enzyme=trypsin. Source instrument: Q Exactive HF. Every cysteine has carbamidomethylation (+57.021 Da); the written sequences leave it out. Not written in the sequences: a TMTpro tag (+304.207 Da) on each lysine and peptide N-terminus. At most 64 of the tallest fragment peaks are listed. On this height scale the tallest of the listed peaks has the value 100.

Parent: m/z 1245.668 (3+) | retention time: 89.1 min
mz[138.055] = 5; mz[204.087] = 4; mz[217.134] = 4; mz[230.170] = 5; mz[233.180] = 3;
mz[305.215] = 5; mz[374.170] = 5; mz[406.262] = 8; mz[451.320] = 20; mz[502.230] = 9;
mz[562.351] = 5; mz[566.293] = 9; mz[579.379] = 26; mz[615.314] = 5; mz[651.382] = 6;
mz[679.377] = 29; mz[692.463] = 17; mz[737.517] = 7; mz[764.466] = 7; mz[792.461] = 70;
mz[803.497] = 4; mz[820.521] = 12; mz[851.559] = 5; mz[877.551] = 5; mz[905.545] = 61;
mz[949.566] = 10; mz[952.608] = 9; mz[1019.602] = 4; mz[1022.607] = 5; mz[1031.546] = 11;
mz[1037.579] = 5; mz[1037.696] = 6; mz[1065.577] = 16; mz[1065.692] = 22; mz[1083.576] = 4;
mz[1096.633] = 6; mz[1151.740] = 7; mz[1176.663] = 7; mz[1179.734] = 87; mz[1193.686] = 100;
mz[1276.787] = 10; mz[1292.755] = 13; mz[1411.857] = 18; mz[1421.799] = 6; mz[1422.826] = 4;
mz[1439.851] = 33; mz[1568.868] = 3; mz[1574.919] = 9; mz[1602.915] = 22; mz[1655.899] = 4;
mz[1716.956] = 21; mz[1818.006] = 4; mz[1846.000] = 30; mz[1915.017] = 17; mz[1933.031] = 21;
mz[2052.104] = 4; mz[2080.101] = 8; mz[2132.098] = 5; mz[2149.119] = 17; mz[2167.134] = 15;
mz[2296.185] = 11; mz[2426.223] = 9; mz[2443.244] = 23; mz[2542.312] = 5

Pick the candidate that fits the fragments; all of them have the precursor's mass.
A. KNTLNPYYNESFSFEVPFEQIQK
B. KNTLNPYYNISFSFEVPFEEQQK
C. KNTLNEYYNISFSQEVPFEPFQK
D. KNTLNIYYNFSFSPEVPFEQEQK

A

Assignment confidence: almost certain, 99%
Explained peaks: {"intact tag": 305.22, "int(PFE)": 374.17, "y1": 451.32, "int(PFEQ)": 502.23, "y2-NH3": 562.35, "y2": 579.38, "int(PFEQI)": 615.31, "y3": 692.46, "b1": 737.52, "y4-NH3": 803.50, "y4": 820.52, "b2": 851.56, "y5": 949.57, "b3": 952.61, "b12-H2O²⁺": 1031.55, "a4": 1037.70, "b4": 1065.69, "y6": 1096.63, "a5": 1151.74, "y7-NH3": 1176.66, "b5": 1179.73, "y7": 1193.69, "b6": 1276.79, "y8": 1292.76, "a7": 1411.86, "y9": 1421.80, "b7-NH3": 1422.83, "b7": 1439.85, "y10": 1568.87, "a8": 1574.92, "b8": 1602.92, "y11": 1655.90, "b9": 1716.96, "a10": 1818.01, "b10": 1846.00, "b11-H2O": 1915.02, "b11": 1933.03, "a12": 2052.10, "b12": 2080.10, "b13-H2O": 2149.12, "b13": 2167.13, "b15-NH3": 2426.22, "b15": 2443.24, "b16": 2542.31}